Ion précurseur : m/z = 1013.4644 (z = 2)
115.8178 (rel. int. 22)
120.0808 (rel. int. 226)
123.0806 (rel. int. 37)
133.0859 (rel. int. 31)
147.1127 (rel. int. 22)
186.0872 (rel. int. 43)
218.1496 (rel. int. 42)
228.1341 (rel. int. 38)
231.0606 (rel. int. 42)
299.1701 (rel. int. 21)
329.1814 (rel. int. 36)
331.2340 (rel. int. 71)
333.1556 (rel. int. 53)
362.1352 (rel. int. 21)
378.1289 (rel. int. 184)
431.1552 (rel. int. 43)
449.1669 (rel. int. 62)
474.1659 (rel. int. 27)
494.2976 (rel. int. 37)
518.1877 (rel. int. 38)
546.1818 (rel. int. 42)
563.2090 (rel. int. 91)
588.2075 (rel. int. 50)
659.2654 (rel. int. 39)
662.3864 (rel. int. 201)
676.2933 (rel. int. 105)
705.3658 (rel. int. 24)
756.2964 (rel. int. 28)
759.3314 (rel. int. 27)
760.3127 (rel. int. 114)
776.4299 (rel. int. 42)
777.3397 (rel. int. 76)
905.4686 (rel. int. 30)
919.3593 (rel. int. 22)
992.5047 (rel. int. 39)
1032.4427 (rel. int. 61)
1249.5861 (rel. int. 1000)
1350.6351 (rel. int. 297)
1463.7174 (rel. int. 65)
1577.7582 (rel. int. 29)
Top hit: DDFANLTPC(+57.02)SENPAYLAK [99%]
Calculated monoisotopic mass: 2024.9150 Da
Precursor error: -0.4 ppm
Share of listed intensity explained: 92%
Bonds covered: 14 of 17
Order not fixed by the main ion series: P8-C9, P13-A14
Fragment matches:
120.08: F immonium
147.11: y1
186.09: int. AN
218.15: y2
228.13: int. NL
231.06: b2
299.17: int. ANL
329.18: int. NLT
331.23: y3
333.16: int. FAN
378.13: b3
431.16: b4-H2O
449.17: b4
474.17: int. PC(+57.02)SE
494.30: y4
546.18: b5-NH3
563.21: b5
588.21: int. PC(+57.02)SEN
659.27: b6-NH3
662.39: y6
676.29: b6
759.33: b7-H2O
760.31: b7-NH3
776.43: y7
777.34: b7
905.47: y8
992.50: y9
1249.59: y11
1350.64: y12
1463.72: y13
1577.76: y14

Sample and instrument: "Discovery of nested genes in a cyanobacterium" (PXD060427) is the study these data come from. This one is from Synechocystis sp. PCC 6803. Sample conditions: strain: PCC 6803 wild type; material: cells; genotype: wild type carrying rhamnose-inducible FLAG-tagged protein plasmid; medium: CD medium, high-density cultivation; time: 24 h after rhamnose induction; extract: anti-FLAG co-immunoprecipitation eluate. Enzymatic digestion was performed using trypsin. Run on Q Exactive HF. Charge deconvolution was applied to those fragments whose charge was readable.